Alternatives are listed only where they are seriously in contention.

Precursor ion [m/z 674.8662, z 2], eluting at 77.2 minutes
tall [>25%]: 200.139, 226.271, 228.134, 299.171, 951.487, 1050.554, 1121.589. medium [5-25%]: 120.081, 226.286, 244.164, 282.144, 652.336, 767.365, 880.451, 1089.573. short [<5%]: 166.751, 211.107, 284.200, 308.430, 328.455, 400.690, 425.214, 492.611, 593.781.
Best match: NLAVAIDQVYSR (very high)
Modified residues: none
Monoisotopic mass: 1347.7147 Da
Mass error: +2.4 ppm
Share of listed intensity explained: 67%
Bonds covered: 7 of 11
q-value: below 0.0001
Protein: 30S ribosomal protein 3, chloroplastic (CHLRE_02g083950v5, A8I8A3)
Position in protein: 213-224
Organism: Chlamydomonas reinhardtii
Assigned peaks:
y3	425.214
y5	652.336
y6	767.365
y7	880.451
y8	951.487
y9	1050.554
y10	1121.589
b2	228.134
b3	299.171
b2-NH3	211.107
b3-NH3	282.144
a2	200.139

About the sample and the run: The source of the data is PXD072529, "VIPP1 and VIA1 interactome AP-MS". Species in the dataset: Synechocystis sp. PCC 6803 and Chlamydomonas reinhardtii. The sample was digested using trypsin. For these spectra the fragmentation method was HCD.